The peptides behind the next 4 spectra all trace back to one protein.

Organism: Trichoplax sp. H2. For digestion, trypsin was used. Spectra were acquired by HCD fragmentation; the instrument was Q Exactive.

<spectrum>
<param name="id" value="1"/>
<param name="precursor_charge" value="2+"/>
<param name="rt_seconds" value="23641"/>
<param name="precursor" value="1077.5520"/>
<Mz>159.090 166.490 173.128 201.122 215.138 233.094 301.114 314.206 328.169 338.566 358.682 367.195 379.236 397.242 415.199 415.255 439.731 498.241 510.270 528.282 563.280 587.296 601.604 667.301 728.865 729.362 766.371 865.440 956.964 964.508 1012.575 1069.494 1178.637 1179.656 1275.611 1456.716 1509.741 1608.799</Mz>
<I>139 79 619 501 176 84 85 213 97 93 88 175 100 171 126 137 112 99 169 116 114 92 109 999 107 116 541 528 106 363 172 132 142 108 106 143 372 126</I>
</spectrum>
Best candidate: SILTMVDSETLVVVGNEYGK
Estimated confidence: 99%
Annotation: a2 at 173.128; b2 at 201.122; int LT at 215.138; int TM at 233.094; int GNE at 301.114; b3 at 314.206; y3 at 367.195; b4-18 at 397.242; b4 at 415.255; b5-18 at 528.282; y6 at 667.301; y7 at 766.371; y8 at 865.440; y9 at 964.508; y11 at 1178.637; y14 at 1509.741; y15 at 1608.799

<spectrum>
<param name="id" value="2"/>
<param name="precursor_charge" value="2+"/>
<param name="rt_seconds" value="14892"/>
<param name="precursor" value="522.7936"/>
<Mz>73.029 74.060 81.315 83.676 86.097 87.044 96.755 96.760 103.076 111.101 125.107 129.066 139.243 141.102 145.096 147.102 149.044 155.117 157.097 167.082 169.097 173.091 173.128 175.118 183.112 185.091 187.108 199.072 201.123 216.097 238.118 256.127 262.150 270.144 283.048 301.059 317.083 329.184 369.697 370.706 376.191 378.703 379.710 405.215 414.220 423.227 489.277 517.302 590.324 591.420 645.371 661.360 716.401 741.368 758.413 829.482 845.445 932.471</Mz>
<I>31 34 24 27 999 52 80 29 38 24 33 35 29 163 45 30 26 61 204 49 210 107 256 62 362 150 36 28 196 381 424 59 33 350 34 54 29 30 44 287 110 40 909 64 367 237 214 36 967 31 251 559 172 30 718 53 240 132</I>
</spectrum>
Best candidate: TNIAGATAVAR
Estimated confidence: 99%
Annotation: a1 at 74.060; immonium L/I at 86.097; y1 at 175.118; b2-17 at 199.072; b2 at 216.097; b3 at 329.184; y5 at 517.302; y7 at 645.371; y8 at 716.401; y9 at 829.482
Further peaks fit a co-eluting peptide: LSSPATLNSR (2+, m/z 523.29): b2 at 201.123; y2 at 262.150; y3 at 376.191; y4 at 489.277; y5 at 590.324; y6 at 661.360; y7 at 758.413; y8 at 845.445; y9 at 932.471

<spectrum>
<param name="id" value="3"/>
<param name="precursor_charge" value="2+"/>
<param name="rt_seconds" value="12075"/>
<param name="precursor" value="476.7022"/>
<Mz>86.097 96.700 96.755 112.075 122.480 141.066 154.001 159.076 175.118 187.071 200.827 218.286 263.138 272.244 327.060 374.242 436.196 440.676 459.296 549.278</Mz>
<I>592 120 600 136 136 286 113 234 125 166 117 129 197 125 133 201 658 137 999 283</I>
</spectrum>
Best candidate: ADGC(cam)LTC(cam)R
Estimated confidence: 99%
Annotation: immonium L/I at 86.097; a2 at 159.076; y1 at 175.118; b2 at 187.071; y3 at 436.196; y4 at 549.278

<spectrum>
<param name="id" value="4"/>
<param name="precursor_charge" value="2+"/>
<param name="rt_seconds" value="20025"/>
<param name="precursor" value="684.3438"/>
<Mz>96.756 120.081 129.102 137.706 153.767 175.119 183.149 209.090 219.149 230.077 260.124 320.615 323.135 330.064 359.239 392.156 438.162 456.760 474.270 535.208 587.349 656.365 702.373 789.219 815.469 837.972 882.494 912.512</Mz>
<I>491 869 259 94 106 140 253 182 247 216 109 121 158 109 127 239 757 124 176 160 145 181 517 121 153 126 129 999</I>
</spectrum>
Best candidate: EPNDPIDIDLAR
Estimated confidence: 99%
Annotation: y1 at 175.119; b2-18 at 209.090; int ND at 230.077; b3-18 at 323.135; y3 at 359.239; b4-18 at 438.162; y8^2+ at 456.760; y4 at 474.270; b5-18 at 535.208; y5 at 587.349; y6 at 702.373; y7 at 815.469; y8 at 912.512

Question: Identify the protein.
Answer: Uncharacterized protein (TRIADDRAFT_21132, B3RNY6, Trichoplax adhaerens).

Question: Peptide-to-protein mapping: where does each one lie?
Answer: EPNDPIDIDLAR (30-41), TNIAGATAVAR (141-151), SILTMVDSETLVVVGNEYGK (171-190), ADGCLTCR (257-264).

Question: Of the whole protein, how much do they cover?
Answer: 19% (51 of 268 residues).